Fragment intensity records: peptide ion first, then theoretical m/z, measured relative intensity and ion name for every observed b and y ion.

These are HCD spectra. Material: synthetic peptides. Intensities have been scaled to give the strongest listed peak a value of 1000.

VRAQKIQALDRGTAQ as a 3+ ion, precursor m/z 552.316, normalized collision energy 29
147.0764; 667 = y1
348.7294; 667 = b6++
412.7587; 167 = b7++
448.2773; 167 = b8++
455.2725; 333 = b4
583.3674; 1000 = b5
647.3107; 333 = y6
696.4515; 333 = b6
719.4178; 167 = b13++
754.9364; 833 = b14++
760.3948; 500 = y7
831.4319; 1000 = y8
959.4905; 667 = y9

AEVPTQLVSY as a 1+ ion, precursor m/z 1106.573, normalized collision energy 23
300.1554; 20 = b3
397.2082; 10 = b4
498.2558; 10 = b5
609.3243; 70 = y5
626.3144; 230 = b6
739.3985; 790 = b7
807.4247; 920 = y7
838.4669; 1000 = b8
906.4931; 120 = y8
925.4989; 270 = b9

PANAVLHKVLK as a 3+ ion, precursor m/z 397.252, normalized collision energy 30
147.1128; 840 = y1
169.0972; 580 = b2
260.1969; 510 = y2
283.1401; 490 = b3
312.7132; 310 = y5++
352.1979; 70 = b7++
354.1772; 1000 = b4
359.2653; 280 = y3
369.2552; 220 = y6++
416.2454; 330 = b8++
418.7895; 120 = y7++
453.2456; 390 = b5
454.3080; 200 = y8++
465.7796; 190 = b9++
487.3603; 590 = y4
511.3295; 340 = y9++
522.3217; 70 = b10++
546.8480; 550 = y10++
566.3297; 80 = b6
624.4191; 790 = y5
703.3886; 80 = b7
737.5032; 770 = y6
831.4835; 60 = b8
836.5717; 270 = y7
907.6088; 170 = y8

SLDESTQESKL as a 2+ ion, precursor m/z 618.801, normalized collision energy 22
132.1019; 40 = y1
201.1234; 380 = b2
260.1969; 110 = y2
316.1503; 190 = b3
347.2289; 130 = y3
445.1929; 120 = b4
476.2715; 100 = y4
518.7433; 60 = y9++
532.2249; 50 = b5
553.2540; 120 = b10++
575.2853; 50 = y10++
604.3301; 70 = y5
633.2726; 20 = b6
705.3777; 120 = y6
761.3312; 40 = b7
792.4098; 290 = y7
890.3738; 70 = b8
921.4524; 190 = y8
977.4058; 110 = b9
1036.4794; 1000 = y9
1105.5007; 50 = b10

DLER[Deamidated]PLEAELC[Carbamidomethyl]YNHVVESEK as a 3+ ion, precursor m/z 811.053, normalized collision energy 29
147.1128; 20 = y1
229.1183; 320 = b2
276.1554; 10 = y2
358.1609; 180 = b3
363.1874; 70 = y3
492.2300; 60 = y4
515.2460; 20 = b4
591.2985; 60 = y5
632.7850; 10 = y10++
689.3270; 40 = y11++
690.3668; 30 = y6
753.8483; 30 = y12++
789.3669; 90 = y13++
827.4258; 30 = y7
853.8881; 110 = y14++
910.4302; 70 = y15++
941.4687; 50 = y8
958.9565; 1000 = y16++
1037.4991; 20 = y17++
1102.0204; 10 = y18++
1104.5320; 50 = y9
1264.5626; 80 = y10
1377.6467; 60 = y11
1506.6893; 20 = y12
1577.7264; 30 = y13
1706.7690; 10 = y14

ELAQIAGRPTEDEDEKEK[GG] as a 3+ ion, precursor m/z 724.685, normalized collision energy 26
243.1339; 120 = b2
314.1711; 40 = b3
442.2296; 70 = b4
518.2933; 10 = y3
555.3137; 50 = b5
626.3508; 20 = b6
647.3359; 30 = y4
667.2913; 20 = y10++
745.3419; 20 = y11++
762.3628; 20 = y5
773.8526; 370 = y12++
809.3712; 1000 = y13++
865.9132; 650 = y14++
891.4054; 20 = y6
929.9425; 230 = y15++
965.4611; 380 = y16++
1006.4324; 20 = y7
1333.5754; 20 = y10

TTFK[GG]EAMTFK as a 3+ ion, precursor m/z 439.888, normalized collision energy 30
147.1128; 600 = y1
203.1026; 550 = b2
294.1812; 550 = y2
395.2289; 810 = y3
484.7471; 240 = y7++
526.2694; 730 = y4
558.2813; 470 = y8++
597.3065; 670 = y5
608.8052; 60 = y9++
726.3491; 1000 = y6
792.3887; 30 = b6
968.4870; 190 = y7

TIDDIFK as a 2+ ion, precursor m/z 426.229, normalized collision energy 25
147.1128; 40 = y1
215.1390; 140 = b2
294.1812; 150 = y2
375.7053; 30 = y6++
407.2653; 60 = y3
522.2922; 60 = y4
637.3192; 1000 = y5
750.4033; 130 = y6

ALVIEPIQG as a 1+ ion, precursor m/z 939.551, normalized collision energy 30
185.1284; 200 = b2
204.0979; 530 = y2
284.1969; 550 = b3
317.1819; 100 = y3
397.2809; 150 = b4
414.2347; 1000 = y4
526.3235; 100 = b5
543.2773; 70 = y5
623.3763; 70 = b6
736.4603; 20 = b7
755.4298; 20 = y7

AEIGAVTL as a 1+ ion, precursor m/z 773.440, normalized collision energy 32
132.1019; 10 = y1
201.0870; 620 = b2
233.1496; 500 = y2
314.1711; 280 = b3
332.2180; 70 = y3
371.1925; 520 = b4
403.2551; 20 = y4
442.2296; 1000 = b5
460.2766; 40 = y5
541.2980; 250 = b6
573.3607; 90 = y6
642.3457; 90 = b7

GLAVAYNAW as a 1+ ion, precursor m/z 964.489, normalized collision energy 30
171.1128; 210 = b2
205.0972; 90 = y1
242.1499; 1000 = b3
276.1343; 240 = y2
341.2183; 310 = b4
390.1772; 100 = y3
412.2554; 420 = b5
575.3188; 120 = b6
760.3988; 150 = b8

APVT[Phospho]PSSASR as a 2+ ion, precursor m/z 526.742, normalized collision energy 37
169.0972; 310 = b2
175.1190; 90 = y1
262.1510; 20 = y2
268.1656; 30 = b3
302.6561; 50 = y6++
333.1881; 40 = y3
420.2201; 60 = y4
491.2237; 160 = y9++
507.2521; 140 = y5
604.3049; 1000 = y6
785.3189; 20 = y7

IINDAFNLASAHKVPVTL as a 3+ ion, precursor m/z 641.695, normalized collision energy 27
132.1019; 30 = y1
227.1754; 380 = b2
233.1496; 160 = y2
341.2183; 50 = b3
429.2708; 380 = y4
456.2453; 30 = b4
476.2847; 10 = y9++
511.8033; 20 = y10++
527.2824; 10 = b5
528.3392; 30 = y5
568.3453; 20 = y11++
625.3668; 50 = y12++
656.4341; 40 = y6
698.9010; 110 = y13++
734.4196; 130 = y14++
788.3937; 10 = b7
791.9330; 150 = y15++
793.4930; 50 = y7
845.9674; 20 = b16++
848.9545; 1000 = y16++
864.5302; 20 = y8
896.4912; 10 = b17++
905.4965; 180 = y17++
951.5622; 70 = y9
1022.5993; 80 = y10
1135.6833; 20 = y11
1249.7263; 30 = y12
1396.7947; 10 = y13